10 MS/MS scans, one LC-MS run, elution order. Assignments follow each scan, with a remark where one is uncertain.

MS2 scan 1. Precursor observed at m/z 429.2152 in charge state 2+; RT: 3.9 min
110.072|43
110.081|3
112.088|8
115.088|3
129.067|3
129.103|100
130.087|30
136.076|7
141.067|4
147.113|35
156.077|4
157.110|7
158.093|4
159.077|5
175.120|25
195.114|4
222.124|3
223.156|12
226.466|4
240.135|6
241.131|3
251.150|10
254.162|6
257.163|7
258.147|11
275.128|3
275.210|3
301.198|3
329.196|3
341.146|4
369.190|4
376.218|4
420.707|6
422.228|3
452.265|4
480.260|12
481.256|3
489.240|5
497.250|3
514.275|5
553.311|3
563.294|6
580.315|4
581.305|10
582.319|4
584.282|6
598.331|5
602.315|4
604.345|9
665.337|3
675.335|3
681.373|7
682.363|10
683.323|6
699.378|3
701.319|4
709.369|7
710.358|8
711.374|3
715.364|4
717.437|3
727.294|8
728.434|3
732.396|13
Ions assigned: {"175.120": "y1", "489.240": "y4", "701.319": "y6", "254.162": "b2", "369.190": "b3", "497.250": "b4", "683.323": "b6", "157.110": "y1-18", "158.093": "y1-17", "420.707": "precursor-17^2", "112.088": "imm R-17"}
Best candidate: RPDQADR, probability 40% / none of these, probability 60%

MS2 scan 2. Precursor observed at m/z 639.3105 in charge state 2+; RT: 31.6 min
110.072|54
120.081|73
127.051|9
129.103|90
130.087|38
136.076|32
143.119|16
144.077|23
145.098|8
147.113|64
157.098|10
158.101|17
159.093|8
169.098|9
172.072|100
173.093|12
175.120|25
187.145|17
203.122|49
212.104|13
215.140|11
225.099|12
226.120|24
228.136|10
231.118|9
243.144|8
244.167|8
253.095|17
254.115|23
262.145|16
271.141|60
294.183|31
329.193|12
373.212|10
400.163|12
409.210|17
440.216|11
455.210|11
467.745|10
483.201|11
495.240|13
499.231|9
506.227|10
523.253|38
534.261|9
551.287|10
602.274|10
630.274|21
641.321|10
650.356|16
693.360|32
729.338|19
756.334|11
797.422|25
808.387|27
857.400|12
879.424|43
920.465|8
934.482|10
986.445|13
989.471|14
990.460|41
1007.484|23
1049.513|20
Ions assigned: {"147.113": "y1", "262.145": "y2", "409.210": "y3", "523.253": "y4", "693.360": "y6", "808.387": "y7", "879.424": "y8", "440.216": "y8^2", "1007.484": "y9", "172.072": "b2", "271.141": "b3", "129.103": "y1-18", "130.087": "y1-17", "506.227": "y4-17", "989.471": "y9-18", "990.460": "y9-17", "495.240": "y9-18^2", "254.115": "b3-17", "144.077": "a2", "243.144": "a3", "157.098": "int GV", "228.136": "int VQ", "120.081": "imm F"}
Best candidate: NGVQADGINFDK, probability 99%

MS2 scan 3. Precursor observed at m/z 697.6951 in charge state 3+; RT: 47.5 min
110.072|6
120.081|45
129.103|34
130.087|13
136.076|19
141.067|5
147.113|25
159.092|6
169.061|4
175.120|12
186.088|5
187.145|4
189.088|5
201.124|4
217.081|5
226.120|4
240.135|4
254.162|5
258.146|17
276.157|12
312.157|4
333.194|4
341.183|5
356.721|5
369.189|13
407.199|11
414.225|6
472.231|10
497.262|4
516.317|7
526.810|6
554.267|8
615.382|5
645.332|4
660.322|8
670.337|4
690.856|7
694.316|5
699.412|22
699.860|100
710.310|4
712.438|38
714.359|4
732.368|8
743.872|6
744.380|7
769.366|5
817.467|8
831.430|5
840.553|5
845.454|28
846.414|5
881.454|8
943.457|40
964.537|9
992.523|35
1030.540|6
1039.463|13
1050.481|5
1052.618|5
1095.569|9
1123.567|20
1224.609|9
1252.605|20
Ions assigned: {"175.120": "y1", "516.317": "y4", "615.382": "y5", "712.438": "y6", "356.721": "y6^2", "1052.618": "y9", "526.810": "y9^2", "881.454": "y16^2", "217.081": "b2", "1039.463": "b10", "312.157": "b3-18", "189.088": "a2"}
Best candidate: DTITGETLADPDKPVVLER with a sodium ion in place of a proton (+21.982 Da) (unlocalised), probability 40% / none of these, probability 60%

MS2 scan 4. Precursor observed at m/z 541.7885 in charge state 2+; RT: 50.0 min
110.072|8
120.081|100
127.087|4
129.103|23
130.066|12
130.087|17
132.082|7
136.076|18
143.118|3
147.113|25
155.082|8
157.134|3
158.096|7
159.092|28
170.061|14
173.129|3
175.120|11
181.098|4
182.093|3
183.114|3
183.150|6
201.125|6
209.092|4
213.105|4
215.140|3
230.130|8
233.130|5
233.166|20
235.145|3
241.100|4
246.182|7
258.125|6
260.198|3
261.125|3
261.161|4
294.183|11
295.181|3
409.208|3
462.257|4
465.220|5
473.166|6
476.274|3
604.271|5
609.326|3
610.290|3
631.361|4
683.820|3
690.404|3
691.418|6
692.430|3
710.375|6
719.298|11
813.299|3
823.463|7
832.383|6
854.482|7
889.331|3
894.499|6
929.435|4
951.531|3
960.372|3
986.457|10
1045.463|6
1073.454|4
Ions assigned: {"147.113": "y1", "246.182": "y2", "462.257": "y4", "609.326": "y5", "710.375": "y6", "823.463": "y7", "894.499": "y8", "258.125": "b2", "129.103": "y1-18", "130.087": "y1-17", "230.130": "a2", "215.140": "int LT", "120.081": "imm F", "159.092": "imm W"}
Best candidate: WALTFSEVK isolated at M+2, probability 90%

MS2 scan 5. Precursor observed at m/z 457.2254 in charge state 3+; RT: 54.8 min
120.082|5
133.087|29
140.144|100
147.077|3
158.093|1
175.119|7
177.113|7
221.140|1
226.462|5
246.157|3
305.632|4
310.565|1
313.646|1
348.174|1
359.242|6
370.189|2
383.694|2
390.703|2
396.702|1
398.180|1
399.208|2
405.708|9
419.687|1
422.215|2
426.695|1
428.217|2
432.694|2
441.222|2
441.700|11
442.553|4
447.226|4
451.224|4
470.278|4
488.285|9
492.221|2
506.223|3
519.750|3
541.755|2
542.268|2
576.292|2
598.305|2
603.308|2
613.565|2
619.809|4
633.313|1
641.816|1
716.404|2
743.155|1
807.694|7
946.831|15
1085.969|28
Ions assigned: none made
Best candidate: no reliable match

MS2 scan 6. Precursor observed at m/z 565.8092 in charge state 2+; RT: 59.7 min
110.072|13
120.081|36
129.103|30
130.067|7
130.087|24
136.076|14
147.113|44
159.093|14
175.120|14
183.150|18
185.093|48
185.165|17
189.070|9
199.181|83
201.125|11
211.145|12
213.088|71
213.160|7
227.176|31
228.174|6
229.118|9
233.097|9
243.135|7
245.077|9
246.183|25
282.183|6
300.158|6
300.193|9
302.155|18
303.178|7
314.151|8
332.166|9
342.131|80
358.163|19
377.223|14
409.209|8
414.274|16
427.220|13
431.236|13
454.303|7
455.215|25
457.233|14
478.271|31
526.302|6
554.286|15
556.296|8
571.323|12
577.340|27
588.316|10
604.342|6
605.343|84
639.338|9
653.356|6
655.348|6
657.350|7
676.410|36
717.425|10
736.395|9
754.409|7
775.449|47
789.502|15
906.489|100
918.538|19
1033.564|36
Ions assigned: {"147.113": "y1", "246.183": "y2", "377.223": "y3", "478.271": "y4", "577.340": "y5", "676.410": "y6", "918.538": "y8", "1033.564": "y9", "213.088": "b2", "342.131": "b3", "455.215": "b4", "554.286": "b5", "653.356": "b6", "754.409": "b7", "129.103": "y1-18", "130.087": "y1-17", "228.174": "y2-18", "736.395": "b7-18", "185.093": "a2", "427.220": "a4", "282.183": "int VVT-18", "300.193": "int VVT", "332.166": "int VTM", "358.163": "int DEI", "431.236": "int VVTM", "457.233": "int DEIV"}
Best candidate: PDEIVVTMVK, probability 99%

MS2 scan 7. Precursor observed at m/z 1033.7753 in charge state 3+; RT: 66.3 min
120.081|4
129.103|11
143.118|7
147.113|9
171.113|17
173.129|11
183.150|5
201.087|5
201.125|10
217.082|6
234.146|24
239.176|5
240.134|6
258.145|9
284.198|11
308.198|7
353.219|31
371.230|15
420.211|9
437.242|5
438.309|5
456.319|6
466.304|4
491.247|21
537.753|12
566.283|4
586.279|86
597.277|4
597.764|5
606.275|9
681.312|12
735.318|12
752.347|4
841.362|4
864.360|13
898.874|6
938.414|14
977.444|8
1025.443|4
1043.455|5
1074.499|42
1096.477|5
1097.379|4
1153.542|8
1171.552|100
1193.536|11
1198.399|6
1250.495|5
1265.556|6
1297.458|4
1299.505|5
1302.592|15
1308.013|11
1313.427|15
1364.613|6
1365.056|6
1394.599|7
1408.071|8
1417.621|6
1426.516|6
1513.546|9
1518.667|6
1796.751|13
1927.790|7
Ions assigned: none made
Best candidate: not identified

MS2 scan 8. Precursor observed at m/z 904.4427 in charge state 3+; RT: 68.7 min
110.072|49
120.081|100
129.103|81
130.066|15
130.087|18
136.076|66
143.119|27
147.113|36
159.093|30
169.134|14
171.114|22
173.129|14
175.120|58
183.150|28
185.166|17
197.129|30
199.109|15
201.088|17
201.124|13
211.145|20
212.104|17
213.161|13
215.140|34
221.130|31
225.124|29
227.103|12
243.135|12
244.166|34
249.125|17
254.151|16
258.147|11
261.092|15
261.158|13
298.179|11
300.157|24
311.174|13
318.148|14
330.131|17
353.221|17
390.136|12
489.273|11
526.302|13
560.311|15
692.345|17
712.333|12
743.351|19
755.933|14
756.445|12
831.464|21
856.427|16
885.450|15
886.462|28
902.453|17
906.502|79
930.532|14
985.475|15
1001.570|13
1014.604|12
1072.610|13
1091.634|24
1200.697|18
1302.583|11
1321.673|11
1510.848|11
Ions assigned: {"175.120": "y1", "743.351": "y5", "856.427": "y6", "985.475": "y7", "1302.583": "y10", "171.114": "b2", "300.157": "b3", "489.273": "b9-18^2", "143.119": "a2", "136.076": "imm Y"}
Best candidate: AVEDEKLPLNVAEGMEELYQNYR isolated at M+1, probability 75% / none of these, probability 25%

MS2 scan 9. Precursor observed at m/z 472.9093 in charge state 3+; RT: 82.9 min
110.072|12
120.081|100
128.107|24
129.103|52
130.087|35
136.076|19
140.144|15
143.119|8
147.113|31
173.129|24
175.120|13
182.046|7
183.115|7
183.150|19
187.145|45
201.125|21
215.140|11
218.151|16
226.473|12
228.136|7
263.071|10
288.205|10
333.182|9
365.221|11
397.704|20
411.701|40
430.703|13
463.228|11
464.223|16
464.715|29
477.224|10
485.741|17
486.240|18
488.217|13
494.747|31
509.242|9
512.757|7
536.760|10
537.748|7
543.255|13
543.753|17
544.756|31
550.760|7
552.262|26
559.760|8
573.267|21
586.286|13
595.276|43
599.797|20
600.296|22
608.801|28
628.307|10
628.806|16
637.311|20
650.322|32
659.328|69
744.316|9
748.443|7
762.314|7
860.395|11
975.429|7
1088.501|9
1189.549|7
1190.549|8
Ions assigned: {"147.113": "y1", "218.151": "y2", "365.221": "y3", "183.115": "y3^2", "762.314": "y6", "494.747": "y8^2", "552.262": "y9^2", "608.801": "y10^2", "659.328": "y11^2", "201.125": "b2", "129.103": "y1-18", "130.087": "y1-17", "744.316": "y6-18", "485.741": "y8-18^2", "486.240": "y8-17^2", "543.255": "y9-18^2", "543.753": "y9-17^2", "599.797": "y10-18^2", "600.296": "y10-17^2", "650.322": "y11-18^2", "173.129": "a2", "187.145": "int TL-28", "215.140": "int TL", "120.081": "imm F"}
Best candidate: VTLDLLEMVFAK, carrying a calcium ion in place of two protons (+37.947 Da) at an undetermined site, probability 40% / VTLDLIEMVFAK with a calcium ion in place of two protons (+37.947 Da) (unlocalised), probability 40% / VTIDLLEMVFAK with a calcium ion in place of two protons (+37.947 Da) (unlocalised), probability 5%
Leucine and isoleucine cannot be told apart here.

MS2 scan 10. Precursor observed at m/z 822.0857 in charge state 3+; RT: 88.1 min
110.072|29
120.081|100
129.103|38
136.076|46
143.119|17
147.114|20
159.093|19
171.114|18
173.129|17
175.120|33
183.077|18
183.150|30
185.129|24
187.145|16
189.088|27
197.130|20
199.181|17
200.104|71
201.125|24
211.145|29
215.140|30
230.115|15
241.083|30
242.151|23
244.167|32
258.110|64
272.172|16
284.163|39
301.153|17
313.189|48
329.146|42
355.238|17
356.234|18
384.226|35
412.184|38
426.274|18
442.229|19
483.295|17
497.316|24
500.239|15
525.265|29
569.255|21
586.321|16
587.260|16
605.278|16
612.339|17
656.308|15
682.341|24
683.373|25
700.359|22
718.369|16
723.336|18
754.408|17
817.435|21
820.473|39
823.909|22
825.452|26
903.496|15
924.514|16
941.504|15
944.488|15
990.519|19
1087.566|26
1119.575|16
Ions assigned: {"147.114": "y1", "244.167": "y2", "586.321": "y5", "903.496": "y8", "990.519": "y9", "1119.575": "y10", "230.115": "b2", "301.153": "b3", "412.184": "b4", "525.265": "b5", "656.308": "b6", "129.103": "y1-18", "120.081": "imm F", "136.076": "imm Y"}
Best candidate: QTAQ[Ammonia-loss]LMYQTALLESGFLLNDPK, probability 45% / QTAQLMYQ[Ammonia-loss]TALLESGFLLNDPK, probability 25% / none of these, probability 30%
Same sequence; the site is what is uncertain.

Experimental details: Proteins were proteolysed with trypsin. Ion dissociation was performed by HCD.